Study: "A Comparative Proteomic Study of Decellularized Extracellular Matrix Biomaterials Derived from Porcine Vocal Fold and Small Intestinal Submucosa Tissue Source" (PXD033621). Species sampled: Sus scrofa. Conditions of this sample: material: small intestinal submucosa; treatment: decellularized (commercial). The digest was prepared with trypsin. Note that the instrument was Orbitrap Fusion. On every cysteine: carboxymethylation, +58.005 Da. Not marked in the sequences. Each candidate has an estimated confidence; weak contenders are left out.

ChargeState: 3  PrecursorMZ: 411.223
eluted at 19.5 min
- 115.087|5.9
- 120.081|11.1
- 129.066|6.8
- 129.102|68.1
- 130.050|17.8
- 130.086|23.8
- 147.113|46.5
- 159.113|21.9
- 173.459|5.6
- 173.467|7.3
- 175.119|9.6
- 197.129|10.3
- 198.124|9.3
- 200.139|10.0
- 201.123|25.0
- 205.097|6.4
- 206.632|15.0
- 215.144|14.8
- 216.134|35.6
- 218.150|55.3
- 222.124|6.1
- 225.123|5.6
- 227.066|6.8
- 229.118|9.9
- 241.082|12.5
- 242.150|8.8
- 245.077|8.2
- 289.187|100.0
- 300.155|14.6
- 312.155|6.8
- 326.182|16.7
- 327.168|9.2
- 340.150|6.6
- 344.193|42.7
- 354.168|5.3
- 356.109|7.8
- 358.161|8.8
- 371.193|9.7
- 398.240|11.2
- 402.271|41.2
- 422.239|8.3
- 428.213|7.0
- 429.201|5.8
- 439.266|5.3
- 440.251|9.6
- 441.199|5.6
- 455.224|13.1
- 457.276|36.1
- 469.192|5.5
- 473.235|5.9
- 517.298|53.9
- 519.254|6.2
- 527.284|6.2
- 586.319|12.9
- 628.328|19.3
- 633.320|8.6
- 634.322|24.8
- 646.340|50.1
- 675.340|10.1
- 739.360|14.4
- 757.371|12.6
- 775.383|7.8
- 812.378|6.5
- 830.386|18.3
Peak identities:
m/z 129.102: y1-H2O+
m/z 130.086: y1-NH3+
m/z 147.113: y1+
m/z 198.124: b2-H2O+
m/z 200.139: y2-H2O+
m/z 201.123: y2-NH3+
m/z 216.134: b2+
m/z 218.150: y2+
m/z 227.066: int(ED-H2O)
m/z 229.118: int(DI)
m/z 242.150: int(QL)
m/z 245.077: int(ED)
m/z 289.187: y3+
m/z 300.155: int(DIA)
m/z 326.182: b3-H2O+
m/z 327.168: b3-NH3+
m/z 340.150: int(EDI-H2O)
m/z 344.193: b3+
m/z 358.161: int(EDI)
m/z 371.193: int(QLE)
m/z 402.271: y4+
m/z 429.201: int(EDIA)
m/z 439.266: b4-H2O+
m/z 440.251: b4-NH3+
m/z 457.276: b4+
m/z 517.298: y5+
m/z 586.319: b5+
m/z 628.328: y6-H2O+
m/z 646.340: y6+
m/z 757.371: y7-H2O+
m/z 775.383: y7+
m/z 812.378: b7-H2O+
m/z 830.386: b7+
First choice: SKQLEEDIAAK [99%]
Mods: none | Matched intensity: 72% | Backbone bonds with an ion: 9 of 10 | Measured neutral mass: 1230.647 Da | Order not shown by the fragments: S1-K2